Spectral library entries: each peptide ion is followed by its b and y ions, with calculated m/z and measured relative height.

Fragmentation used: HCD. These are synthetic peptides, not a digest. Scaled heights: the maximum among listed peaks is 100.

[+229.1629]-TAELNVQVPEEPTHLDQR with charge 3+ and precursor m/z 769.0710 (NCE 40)
175.119 ... 8 = y1
303.178 ... 57 = y2
331.218 ... 7 = b1
334.677 ... 3 = y5²⁺
402.255 ... 15 = b2
418.204 ... 4 = y3
433.728 ... 1 = y7²⁺
531.298 ... 67 = b3
644.382 ... 39 = b4
668.347 ... 5 = y5
758.425 ... 100 = b5
769.395 ... 7 = y6
857.493 ... 25 = b6
866.448 ... 24 = y7
985.552 ... 15 = b7
995.490 ... 5 = y8
1084.620 ... 1 = b8
1124.533 ... 4 = y9
1221.586 ... 26 = y10
1320.654 ... 3 = y11

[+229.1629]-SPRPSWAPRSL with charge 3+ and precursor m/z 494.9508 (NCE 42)
132.102 ... 14 = y1
219.134 ... 11 = y2
285.682 ... 28 = b3²⁺
317.202 ... 68 = b1
334.208 ... 3 = b4²⁺
375.235 ... 3 = y3
377.724 ... 7 = b5²⁺
457.248 ... 100 = y8²⁺
470.764 ... 18 = b6²⁺
472.288 ... 33 = y4
506.282 ... 44 = b7²⁺
543.325 ... 36 = y5
554.809 ... 8 = b8²⁺
583.825 ... 11 = y10²⁺
729.404 ... 21 = y6
816.436 ... 18 = y7
913.489 ... 39 = y8

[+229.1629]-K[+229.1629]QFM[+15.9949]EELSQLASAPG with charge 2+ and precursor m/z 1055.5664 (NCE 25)
173.092 ... 36 = y2
244.129 ... 6 = y3
587.428 ... 3 = b1
690.883 ... 8 = b7²⁺
734.400 ... 11 = b8²⁺
798.429 ... 42 = b9²⁺
854.971 ... 75 = b10²⁺
890.489 ... 100 = b11²⁺
934.005 ... 78 = b12²⁺
969.524 ... 67 = b13²⁺
1380.760 ... 3 = b7

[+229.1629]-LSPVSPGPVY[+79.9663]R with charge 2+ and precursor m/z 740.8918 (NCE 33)
175.119 ... 37 = y1
343.254 ... 100 = b1
418.149 ... 5 = y2
430.286 ... 95 = b2
527.339 ... 4 = b3
569.768 ... 4 = y10²⁺
614.270 ... 12 = y4
626.407 ... 41 = b4
671.291 ... 10 = y5
713.440 ... 66 = b5
768.344 ... 60 = y6
855.376 ... 33 = y7
867.514 ... 15 = b7
954.444 ... 9 = y8
1051.497 ... 71 = y9
1063.635 ... 8 = b9
1138.529 ... 51 = y10
1306.665 ... 13 = b10

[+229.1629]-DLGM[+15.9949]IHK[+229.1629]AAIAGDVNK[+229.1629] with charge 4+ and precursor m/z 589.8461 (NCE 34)
245.663 ... 2 = y2²⁺
295.197 ... 3 = y3²⁺
345.197 ... 5 = b1
376.276 ... 29 = y1
423.918 ... 30 = b7³⁺
447.597 ... 52 = b8³⁺
456.744 ... 11 = b6²⁺
471.276 ... 100 = b9³⁺
490.319 ... 88 = y2
508.971 ... 52 = b10³⁺
515.303 ... 11 = b3
527.987 ... 3 = y11³⁺
532.650 ... 33 = b11³⁺
551.657 ... 11 = b12³⁺
589.387 ... 26 = y3
589.999 ... 86 = b13³⁺
623.022 ... 9 = b14³⁺
635.373 ... 3 = b7²⁺
661.036 ... 3 = b15³⁺
662.338 ... 12 = b4
670.892 ... 5 = b8²⁺
671.396 ... 3 = y15³⁺
704.414 ... 12 = y4
706.410 ... 9 = b9²⁺
722.948 ... 14 = y10²⁺
761.435 ... 38 = y5
762.952 ... 6 = b10²⁺
775.422 ... 8 = b5
791.477 ... 6 = y11²⁺
798.471 ... 5 = b11²⁺
826.982 ... 2 = b12²⁺
832.473 ... 32 = y6
884.495 ... 11 = b13²⁺
945.557 ... 8 = y7
1016.594 ... 3 = y8
1087.631 ... 3 = y9

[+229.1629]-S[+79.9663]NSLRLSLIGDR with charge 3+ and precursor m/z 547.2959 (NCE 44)
175.119 ... 100 = y1
290.146 ... 3 = y2
347.167 ... 19 = y3
397.169 ... 4 = b1
434.218 ... 2 = b5²⁺
460.251 ... 21 = y4
465.280 ... 3 = y8²⁺
521.822 ... 4 = y9²⁺
534.276 ... 2 = b7²⁺
565.338 ... 3 = y10²⁺
573.336 ... 14 = y5
590.818 ... 2 = b8²⁺
598.244 ... 3 = b3
622.359 ... 2 = y11²⁺
660.367 ... 31 = y6
675.871 ... 2 = b10²⁺
773.452 ... 19 = y7